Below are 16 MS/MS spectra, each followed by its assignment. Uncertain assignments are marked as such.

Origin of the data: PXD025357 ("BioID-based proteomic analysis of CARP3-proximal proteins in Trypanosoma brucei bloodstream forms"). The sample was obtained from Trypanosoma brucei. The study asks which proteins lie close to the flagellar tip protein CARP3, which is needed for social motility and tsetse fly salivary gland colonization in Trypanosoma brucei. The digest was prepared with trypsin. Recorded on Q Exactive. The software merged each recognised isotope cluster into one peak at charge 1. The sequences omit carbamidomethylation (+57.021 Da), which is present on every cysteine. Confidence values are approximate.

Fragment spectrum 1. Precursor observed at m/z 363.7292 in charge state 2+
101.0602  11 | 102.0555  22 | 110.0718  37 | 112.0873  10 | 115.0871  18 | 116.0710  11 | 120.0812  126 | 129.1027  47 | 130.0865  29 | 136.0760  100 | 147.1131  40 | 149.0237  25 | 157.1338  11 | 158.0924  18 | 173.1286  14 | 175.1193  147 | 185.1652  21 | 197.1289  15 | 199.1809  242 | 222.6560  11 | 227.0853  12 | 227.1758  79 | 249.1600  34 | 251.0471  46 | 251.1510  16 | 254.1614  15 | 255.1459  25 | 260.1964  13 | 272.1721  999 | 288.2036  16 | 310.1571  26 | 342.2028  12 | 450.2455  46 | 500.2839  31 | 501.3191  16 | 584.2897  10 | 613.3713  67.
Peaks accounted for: 129.10 -> y1-H2O, 130.09 -> y1-NH3, 147.11 -> y1, 199.18 -> a2, 227.18 -> b2, 500.28 -> y5, 613.37 -> y6
Putative IDs: {"LLANAPK": "40%"}

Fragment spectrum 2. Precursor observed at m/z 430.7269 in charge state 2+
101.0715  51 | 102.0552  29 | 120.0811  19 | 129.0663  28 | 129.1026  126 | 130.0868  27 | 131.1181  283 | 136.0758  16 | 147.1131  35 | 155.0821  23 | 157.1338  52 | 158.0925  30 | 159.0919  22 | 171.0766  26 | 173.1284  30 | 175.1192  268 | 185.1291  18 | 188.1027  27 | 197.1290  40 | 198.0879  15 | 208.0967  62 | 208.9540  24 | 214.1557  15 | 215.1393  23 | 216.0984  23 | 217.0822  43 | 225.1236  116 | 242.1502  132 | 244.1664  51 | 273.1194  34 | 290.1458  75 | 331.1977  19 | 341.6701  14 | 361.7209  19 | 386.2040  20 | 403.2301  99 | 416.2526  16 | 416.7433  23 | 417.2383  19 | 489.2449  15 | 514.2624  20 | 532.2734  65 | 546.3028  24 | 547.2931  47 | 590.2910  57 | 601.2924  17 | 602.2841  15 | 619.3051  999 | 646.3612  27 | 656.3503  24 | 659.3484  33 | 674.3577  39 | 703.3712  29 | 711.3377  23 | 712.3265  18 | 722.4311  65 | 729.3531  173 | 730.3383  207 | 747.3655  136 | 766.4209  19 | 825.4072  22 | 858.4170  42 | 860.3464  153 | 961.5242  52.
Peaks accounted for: 101.07 -> imm Q, 102.06 -> imm E, 158.09 -> y1-NH3, 175.12 -> y1, 188.10 -> int(QS-CO), 198.09 -> int(QS-H2O), 214.16 -> a2, 216.10 -> int(QS), 217.08 -> int(SE), 225.12 -> b2-NH3, 242.15 -> b2, 273.12 -> y2-NH3, 290.15 -> y2, 386.20 -> y3-NH3, 403.23 -> y3, 514.26 -> y4-H2O, 532.27 -> y4, 601.29 -> y5-H2O, 602.28 -> y5-NH3, 619.31 -> y5, 729.35 -> y6-H2O, 730.34 -> y6-NH3, 747.37 -> y6
Putative IDs: {"LQSEIDR": "85%", "LQSELDR": "15%"}
The I/L forms fit the peaks equally well.

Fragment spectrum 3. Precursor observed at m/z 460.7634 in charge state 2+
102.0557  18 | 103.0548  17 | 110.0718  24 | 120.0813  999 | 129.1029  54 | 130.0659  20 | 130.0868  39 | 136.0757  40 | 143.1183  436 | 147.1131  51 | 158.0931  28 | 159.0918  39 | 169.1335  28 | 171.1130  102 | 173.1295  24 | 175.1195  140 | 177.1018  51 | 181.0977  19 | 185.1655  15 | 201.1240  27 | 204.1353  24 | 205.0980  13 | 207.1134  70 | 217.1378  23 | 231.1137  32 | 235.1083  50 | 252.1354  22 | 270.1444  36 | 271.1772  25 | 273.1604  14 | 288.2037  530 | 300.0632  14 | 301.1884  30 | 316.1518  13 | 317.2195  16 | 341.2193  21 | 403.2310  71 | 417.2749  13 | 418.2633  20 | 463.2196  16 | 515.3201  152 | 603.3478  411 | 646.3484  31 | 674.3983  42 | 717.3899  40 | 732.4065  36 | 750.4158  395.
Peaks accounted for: 120.08 -> imm F, 143.12 -> a2, 158.09 -> y1-NH3, 171.11 -> b2, 173.13 -> int(SL-CO), 175.12 -> y1, 201.12 -> int(SL), 207.11 -> int(FS-CO), 235.11 -> int(FS), 271.18 -> y2-NH3, 288.20 -> y2, 316.15 -> int(SLD), 403.23 -> y3, 463.22 -> int(FSLD), 603.35 -> y5, 732.41 -> y6-H2O, 750.42 -> y6
Putative IDs: {"GLFSLDLR": "80%"}

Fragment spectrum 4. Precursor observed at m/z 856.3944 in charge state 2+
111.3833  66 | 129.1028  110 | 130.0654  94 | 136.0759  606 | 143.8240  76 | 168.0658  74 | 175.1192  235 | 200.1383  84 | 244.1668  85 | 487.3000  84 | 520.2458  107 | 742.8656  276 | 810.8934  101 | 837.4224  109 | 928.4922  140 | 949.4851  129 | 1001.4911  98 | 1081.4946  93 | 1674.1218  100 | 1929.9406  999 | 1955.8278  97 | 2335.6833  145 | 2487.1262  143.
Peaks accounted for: no assignments
Putative IDs: no reliable match

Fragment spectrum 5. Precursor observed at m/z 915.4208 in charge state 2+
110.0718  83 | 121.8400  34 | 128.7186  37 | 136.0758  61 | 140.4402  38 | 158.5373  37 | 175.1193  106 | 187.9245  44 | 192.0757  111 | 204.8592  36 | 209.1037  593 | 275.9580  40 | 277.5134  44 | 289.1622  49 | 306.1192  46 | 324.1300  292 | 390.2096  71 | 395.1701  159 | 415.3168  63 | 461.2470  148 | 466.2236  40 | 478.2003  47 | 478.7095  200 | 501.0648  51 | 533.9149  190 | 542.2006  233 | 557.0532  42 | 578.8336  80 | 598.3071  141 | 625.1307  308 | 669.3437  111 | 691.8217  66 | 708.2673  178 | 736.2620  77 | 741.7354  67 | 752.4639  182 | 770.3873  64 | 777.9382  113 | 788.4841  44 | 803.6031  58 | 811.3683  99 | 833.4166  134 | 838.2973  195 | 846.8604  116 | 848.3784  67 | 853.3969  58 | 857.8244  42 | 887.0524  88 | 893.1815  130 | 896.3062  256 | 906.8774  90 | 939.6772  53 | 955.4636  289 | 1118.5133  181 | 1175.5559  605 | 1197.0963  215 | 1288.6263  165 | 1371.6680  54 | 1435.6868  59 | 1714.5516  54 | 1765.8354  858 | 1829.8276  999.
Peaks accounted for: no assignments
Putative IDs: no confident match

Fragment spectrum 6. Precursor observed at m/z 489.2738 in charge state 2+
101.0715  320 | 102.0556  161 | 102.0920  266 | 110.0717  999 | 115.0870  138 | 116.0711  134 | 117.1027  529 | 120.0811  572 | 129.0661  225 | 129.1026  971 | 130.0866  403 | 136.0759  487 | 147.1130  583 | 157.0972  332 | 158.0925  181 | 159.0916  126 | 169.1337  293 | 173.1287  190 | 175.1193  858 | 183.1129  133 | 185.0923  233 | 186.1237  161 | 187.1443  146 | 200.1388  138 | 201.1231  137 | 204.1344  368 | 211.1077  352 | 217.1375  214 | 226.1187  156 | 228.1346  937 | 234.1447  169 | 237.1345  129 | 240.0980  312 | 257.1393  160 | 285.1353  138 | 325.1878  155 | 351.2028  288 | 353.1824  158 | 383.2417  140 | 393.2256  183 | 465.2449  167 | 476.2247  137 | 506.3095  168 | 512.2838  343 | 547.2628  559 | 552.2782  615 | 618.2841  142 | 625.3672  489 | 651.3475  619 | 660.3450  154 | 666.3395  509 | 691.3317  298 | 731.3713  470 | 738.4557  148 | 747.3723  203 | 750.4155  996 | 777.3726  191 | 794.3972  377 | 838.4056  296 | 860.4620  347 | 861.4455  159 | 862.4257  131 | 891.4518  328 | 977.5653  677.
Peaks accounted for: 101.07 -> imm Q, 102.06 -> imm E, 110.07 -> imm H, 129.10 -> y1-H2O, 130.09 -> y1-NH3, 147.11 -> y1, 240.10 -> b2, 325.19 -> a3, 353.18 -> b3, 383.24 -> y3, 512.28 -> y4, 625.37 -> y5, 738.46 -> y6
Putative IDs: {"(pyro)-QQIIEHVK": "80%"}

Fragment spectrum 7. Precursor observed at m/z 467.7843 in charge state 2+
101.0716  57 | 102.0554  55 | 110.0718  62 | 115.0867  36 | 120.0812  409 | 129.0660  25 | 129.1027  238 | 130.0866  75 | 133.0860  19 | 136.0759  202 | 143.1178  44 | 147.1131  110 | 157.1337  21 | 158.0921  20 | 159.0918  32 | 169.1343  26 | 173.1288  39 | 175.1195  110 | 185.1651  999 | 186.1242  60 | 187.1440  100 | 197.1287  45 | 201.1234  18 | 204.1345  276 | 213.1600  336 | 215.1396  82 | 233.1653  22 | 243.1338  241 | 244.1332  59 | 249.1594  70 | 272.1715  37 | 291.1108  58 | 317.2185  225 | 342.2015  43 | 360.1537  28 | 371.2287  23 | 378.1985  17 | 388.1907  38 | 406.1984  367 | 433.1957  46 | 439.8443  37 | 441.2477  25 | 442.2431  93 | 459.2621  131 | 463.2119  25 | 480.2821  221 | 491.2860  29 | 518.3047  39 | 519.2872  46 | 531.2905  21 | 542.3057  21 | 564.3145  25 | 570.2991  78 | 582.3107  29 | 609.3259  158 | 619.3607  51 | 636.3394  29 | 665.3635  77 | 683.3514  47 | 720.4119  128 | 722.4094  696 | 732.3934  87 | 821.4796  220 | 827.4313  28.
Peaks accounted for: 102.06 -> imm E, 129.10 -> y1-H2O, 130.09 -> y1-NH3, 136.08 -> imm Y, 147.11 -> y1, 185.17 -> a2, 186.12 -> y2-H2O, 204.13 -> y2, 213.16 -> b2, 215.14 -> int(LE-CO), 243.13 -> int(LE), 317.22 -> y3, 342.20 -> int(VLE), 406.20 -> int(LEY), 480.28 -> y4, 609.33 -> y5, 722.41 -> y6, 821.48 -> y7
Putative IDs: {"IVLEYIGK": "99%"}

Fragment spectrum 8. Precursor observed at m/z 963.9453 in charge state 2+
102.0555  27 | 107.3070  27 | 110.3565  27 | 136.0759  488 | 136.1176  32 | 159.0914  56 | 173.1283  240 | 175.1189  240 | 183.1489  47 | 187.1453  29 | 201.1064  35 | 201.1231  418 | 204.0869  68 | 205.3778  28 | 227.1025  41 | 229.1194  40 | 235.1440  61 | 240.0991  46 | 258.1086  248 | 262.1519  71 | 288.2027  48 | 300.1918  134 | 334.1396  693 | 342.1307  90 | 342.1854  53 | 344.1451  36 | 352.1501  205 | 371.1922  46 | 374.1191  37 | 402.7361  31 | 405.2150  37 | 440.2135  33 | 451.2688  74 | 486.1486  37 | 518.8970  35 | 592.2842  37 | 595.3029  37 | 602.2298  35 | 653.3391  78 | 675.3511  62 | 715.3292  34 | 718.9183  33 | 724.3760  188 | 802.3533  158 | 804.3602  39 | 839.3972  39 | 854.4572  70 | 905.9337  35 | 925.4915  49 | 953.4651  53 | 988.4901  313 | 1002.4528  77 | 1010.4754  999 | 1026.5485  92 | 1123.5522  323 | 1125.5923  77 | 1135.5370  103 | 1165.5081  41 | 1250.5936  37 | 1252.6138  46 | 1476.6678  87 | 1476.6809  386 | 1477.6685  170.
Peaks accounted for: 102.06 -> imm E, 136.08 -> imm Y, 159.09 -> imm W, 175.12 -> y1, 334.14 -> b3-H2O, 342.13 -> int(PED), 352.15 -> b3, 675.35 -> y6, 988.49 -> y9, 1135.54 -> y10, 1250.59 -> y11, 1476.68 -> y13
Putative IDs: {"STYVPEDFPTDATWAAR": "80%"}

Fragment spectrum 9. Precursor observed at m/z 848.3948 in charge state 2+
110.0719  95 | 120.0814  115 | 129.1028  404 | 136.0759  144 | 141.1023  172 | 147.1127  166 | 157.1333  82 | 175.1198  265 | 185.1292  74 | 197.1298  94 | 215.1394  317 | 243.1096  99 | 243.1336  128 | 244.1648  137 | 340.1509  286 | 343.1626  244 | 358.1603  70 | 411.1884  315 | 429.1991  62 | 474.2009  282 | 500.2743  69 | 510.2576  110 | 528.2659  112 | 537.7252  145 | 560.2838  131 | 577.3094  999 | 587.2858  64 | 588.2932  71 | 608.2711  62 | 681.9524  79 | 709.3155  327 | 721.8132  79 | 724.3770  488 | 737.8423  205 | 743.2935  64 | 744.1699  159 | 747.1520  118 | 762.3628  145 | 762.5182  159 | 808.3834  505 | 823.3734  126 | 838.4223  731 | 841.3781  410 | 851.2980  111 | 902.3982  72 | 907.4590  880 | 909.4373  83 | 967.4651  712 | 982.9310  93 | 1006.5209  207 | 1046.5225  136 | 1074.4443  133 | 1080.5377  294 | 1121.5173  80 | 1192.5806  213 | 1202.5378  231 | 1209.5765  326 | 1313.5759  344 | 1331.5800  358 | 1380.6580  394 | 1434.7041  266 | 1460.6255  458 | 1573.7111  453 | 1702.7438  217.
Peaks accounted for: no assignments
Putative IDs: no peptide assigned

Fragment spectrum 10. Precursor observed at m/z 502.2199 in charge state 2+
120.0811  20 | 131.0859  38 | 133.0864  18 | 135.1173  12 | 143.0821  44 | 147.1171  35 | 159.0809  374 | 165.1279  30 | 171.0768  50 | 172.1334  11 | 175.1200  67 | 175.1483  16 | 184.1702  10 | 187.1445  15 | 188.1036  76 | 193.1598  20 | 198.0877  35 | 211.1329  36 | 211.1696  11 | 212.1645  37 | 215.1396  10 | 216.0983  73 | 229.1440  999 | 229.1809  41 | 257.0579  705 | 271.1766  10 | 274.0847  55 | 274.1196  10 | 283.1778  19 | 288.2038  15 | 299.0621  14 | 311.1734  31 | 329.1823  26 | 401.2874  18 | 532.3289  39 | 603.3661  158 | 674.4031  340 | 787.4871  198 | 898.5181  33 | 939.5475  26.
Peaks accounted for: no assignments
Putative IDs: unassigned

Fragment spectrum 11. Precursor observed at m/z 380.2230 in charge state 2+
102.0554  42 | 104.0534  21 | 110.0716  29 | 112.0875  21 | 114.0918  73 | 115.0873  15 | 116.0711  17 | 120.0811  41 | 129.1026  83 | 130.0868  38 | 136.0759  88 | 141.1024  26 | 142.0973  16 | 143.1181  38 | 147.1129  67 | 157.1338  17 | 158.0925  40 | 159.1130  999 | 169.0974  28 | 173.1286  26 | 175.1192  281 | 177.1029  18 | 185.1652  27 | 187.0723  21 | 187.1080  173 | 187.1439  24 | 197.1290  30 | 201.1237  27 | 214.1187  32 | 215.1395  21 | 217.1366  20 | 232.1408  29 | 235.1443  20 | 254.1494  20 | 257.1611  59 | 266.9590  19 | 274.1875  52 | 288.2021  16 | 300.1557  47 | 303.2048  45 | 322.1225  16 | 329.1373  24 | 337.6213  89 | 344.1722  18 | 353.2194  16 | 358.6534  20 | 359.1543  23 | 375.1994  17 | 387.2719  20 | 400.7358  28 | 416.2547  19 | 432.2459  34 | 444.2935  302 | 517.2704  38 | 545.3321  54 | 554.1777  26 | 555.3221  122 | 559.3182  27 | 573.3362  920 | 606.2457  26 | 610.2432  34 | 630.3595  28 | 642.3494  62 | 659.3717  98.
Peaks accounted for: 102.06 -> imm E, 112.09 -> imm R-NH3, 158.09 -> y1-NH3, 159.11 -> a2, 169.10 -> b2-H2O, 175.12 -> y1, 187.07 -> int(EG), 187.11 -> b2, 257.16 -> y2-NH3, 274.19 -> y2, 300.16 -> int(EGI), 387.27 -> y3, 444.29 -> y4, 555.32 -> y5-H2O, 573.34 -> y5
Putative IDs: {"SVEGIVR": "90%"}

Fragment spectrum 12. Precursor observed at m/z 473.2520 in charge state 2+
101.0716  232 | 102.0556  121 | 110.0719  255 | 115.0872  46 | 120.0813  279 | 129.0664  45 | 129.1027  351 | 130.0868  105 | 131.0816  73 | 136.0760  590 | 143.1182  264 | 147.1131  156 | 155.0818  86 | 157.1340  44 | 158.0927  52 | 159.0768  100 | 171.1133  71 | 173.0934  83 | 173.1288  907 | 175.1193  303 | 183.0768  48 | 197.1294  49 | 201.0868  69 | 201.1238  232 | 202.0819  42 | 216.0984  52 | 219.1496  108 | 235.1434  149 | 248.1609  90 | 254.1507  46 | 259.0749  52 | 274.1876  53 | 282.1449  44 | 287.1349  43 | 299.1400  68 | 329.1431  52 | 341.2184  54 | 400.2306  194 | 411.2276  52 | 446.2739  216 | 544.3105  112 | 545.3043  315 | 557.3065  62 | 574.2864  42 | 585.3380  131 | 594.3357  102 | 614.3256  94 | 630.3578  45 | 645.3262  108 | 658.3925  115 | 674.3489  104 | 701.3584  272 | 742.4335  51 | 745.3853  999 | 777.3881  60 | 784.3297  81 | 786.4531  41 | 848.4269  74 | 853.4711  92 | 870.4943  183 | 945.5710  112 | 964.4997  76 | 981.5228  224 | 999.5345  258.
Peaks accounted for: 101.07 -> imm Q, 102.06 -> imm E, 158.09 -> y1-NH3, 173.13 -> a2, 175.12 -> y1, 201.12 -> b2, 254.15 -> b3-H2O, 287.13 -> y2-NH3, 545.30 -> y4, 674.35 -> y5, 745.39 -> y6
Putative IDs: {"TVAEQLER": "70%"}

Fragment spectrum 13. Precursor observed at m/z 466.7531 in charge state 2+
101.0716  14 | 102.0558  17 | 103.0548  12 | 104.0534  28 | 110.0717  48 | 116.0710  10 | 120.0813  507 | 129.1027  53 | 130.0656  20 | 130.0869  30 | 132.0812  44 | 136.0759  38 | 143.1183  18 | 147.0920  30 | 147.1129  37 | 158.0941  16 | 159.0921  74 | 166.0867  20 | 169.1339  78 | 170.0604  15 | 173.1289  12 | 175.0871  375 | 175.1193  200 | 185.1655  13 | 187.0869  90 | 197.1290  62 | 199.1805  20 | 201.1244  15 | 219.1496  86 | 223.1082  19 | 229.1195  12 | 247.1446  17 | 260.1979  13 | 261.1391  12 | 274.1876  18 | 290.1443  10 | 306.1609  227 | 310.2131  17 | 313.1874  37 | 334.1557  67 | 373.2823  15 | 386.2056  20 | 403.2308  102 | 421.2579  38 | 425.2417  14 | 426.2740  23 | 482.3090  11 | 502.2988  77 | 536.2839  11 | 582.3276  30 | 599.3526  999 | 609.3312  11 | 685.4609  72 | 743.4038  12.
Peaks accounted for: 120.08 -> imm F, 158.09 -> y1-NH3, 159.09 -> imm W, 169.13 -> int(PV-CO), 175.12 -> y1, 197.13 -> int(PV), 201.12 -> int(LD-CO), 229.12 -> int(LD), 290.14 -> y2, 306.16 -> a2, 310.21 -> int(PVL), 334.16 -> b2, 386.21 -> y3-NH3, 403.23 -> y3, 425.24 -> int(PVLD), 502.30 -> y4, 582.33 -> y5-NH3, 599.35 -> y5
Putative IDs: {"FWPVLDR": "90%"}

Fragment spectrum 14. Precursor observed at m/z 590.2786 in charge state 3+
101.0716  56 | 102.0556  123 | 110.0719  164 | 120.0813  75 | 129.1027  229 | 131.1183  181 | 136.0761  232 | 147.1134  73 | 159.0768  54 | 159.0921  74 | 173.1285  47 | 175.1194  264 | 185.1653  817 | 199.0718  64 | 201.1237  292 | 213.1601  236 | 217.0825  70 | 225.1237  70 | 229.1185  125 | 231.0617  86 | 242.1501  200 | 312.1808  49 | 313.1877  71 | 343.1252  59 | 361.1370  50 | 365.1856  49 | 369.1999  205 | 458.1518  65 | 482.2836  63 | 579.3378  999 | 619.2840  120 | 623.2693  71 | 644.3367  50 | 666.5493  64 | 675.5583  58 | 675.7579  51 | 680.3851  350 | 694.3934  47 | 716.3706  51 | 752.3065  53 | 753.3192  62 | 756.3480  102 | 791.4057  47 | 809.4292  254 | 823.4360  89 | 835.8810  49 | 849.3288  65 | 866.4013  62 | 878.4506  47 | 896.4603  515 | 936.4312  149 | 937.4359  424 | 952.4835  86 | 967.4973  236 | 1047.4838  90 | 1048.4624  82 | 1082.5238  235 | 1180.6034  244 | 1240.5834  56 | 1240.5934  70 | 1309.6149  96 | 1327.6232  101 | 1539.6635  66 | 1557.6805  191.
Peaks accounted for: 101.07 -> imm Q, 102.06 -> imm E, 110.07 -> imm H, 159.09 -> imm W, 175.12 -> y1, 619.28 -> y4, 756.35 -> y5
Putative IDs: {"KDGQNVNAWHWEER": "50%", "DLLDDFGDCPTFVVR": "10%"}
Another sequence also explains some of the peaks.

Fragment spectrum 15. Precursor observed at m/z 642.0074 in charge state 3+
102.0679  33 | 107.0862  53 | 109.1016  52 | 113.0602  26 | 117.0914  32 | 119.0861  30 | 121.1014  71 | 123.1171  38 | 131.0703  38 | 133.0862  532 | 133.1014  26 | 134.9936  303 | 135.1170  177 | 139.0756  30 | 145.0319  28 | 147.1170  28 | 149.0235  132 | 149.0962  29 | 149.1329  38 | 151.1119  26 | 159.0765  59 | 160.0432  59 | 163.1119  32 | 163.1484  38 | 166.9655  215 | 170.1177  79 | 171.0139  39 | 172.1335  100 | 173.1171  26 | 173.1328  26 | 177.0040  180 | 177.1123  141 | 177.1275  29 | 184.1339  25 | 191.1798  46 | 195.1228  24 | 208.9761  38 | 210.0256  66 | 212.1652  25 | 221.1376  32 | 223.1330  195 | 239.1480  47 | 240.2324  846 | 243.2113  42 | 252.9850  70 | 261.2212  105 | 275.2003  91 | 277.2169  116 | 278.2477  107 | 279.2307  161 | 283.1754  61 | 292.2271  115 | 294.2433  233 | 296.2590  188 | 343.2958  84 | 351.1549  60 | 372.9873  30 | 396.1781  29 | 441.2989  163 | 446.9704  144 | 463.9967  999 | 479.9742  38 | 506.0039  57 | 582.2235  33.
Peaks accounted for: no assignments
Putative IDs: no peptide assigned

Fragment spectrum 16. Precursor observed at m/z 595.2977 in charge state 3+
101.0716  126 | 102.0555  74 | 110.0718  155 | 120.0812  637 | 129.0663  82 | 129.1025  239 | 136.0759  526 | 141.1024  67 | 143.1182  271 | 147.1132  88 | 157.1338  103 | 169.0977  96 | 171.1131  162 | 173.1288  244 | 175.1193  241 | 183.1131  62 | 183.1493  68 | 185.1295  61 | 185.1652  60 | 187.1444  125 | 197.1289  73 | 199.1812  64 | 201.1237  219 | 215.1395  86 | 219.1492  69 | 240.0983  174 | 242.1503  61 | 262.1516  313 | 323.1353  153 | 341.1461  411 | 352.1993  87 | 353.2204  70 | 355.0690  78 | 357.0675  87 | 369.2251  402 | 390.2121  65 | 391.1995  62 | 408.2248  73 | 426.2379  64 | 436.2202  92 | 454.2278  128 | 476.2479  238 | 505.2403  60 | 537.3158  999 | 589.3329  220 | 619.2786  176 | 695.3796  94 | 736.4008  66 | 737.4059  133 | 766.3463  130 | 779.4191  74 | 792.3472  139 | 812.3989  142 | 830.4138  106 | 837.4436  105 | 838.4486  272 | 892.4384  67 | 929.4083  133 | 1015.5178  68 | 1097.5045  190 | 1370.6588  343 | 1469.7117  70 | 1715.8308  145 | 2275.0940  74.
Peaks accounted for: 101.07 -> imm Q, 136.08 -> imm Y, 175.12 -> y1, 240.10 -> b2, 323.14 -> b3-H2O, 341.15 -> b3, 352.20 -> y3-NH3, 369.23 -> y3, 390.21 -> y7^2, 426.24 -> a4, 436.22 -> b4-H2O, 454.23 -> b4, 537.32 -> y5, 695.38 -> b6, 779.42 -> y7
Putative IDs: {"(pyro)-QQTLQLYM(ox)NQPAPPR": "99%"}